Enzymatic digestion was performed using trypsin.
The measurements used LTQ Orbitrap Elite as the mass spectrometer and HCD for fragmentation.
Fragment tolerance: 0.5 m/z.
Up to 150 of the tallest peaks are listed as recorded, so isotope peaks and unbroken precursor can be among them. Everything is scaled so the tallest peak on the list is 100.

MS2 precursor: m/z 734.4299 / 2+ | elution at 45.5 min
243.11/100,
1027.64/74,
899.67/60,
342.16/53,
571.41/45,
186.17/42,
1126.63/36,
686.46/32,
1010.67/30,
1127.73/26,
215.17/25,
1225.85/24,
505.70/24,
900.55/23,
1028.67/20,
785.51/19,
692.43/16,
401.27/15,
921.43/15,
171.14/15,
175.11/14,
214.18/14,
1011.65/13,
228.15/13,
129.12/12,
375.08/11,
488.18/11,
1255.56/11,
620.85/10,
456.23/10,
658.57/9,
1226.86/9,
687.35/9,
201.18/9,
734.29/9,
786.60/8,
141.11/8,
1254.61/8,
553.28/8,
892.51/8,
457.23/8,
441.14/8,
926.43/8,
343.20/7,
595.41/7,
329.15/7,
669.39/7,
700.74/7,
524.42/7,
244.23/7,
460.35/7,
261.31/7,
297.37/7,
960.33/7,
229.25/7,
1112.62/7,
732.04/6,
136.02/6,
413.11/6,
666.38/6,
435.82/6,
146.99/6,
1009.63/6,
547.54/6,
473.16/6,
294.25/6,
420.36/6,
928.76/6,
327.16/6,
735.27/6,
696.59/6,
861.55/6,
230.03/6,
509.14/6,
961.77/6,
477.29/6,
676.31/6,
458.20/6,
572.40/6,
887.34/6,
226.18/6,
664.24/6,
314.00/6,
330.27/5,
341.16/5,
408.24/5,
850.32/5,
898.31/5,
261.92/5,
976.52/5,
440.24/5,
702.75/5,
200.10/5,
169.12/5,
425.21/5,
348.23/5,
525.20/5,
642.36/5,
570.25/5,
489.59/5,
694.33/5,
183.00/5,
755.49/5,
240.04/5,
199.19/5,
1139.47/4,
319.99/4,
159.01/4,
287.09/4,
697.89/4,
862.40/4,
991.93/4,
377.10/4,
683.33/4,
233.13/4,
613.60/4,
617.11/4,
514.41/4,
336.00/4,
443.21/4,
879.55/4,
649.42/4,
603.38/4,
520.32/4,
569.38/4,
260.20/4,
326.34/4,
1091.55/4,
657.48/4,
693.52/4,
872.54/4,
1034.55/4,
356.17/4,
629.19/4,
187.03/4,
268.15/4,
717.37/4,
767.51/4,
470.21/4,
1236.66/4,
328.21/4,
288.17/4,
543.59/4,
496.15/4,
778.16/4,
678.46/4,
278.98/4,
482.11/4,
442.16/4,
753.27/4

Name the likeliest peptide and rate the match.
* IEVVQNVDGILIR: 0.99

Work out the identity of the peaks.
{"175.11": "y_1", "215.17": "a_2", "243.11": "b_2", "342.16": "b_3", "401.27": "y_3", "514.41": "y_4", "569.38": "b_5", "571.41": "y_5", "572.40": "y_5 13C", "666.38": "b_6-NH3", "683.33": "b_6", "686.46": "y_6", "687.35": "y_6 13C", "767.51": "y_7-H2O", "785.51": "y_7", "786.60": "y_7 13C", "879.55": "b_8-H2O", "899.67": "y_8", "900.55": "y_8 13C", "1009.63": "y_9-H2O", "1010.67": "y_9-NH3", "1011.65": "y_9-NH3 13C", "1027.64": "y_9", "1028.67": "y_9 13C", "1126.63": "y_10", "1127.73": "y_10 13C", "1225.85": "y_11", "1226.86": "y_11 13C"}

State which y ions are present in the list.
y1, y3, y4, y5, y6, y7, y8, y9, y10 and y11.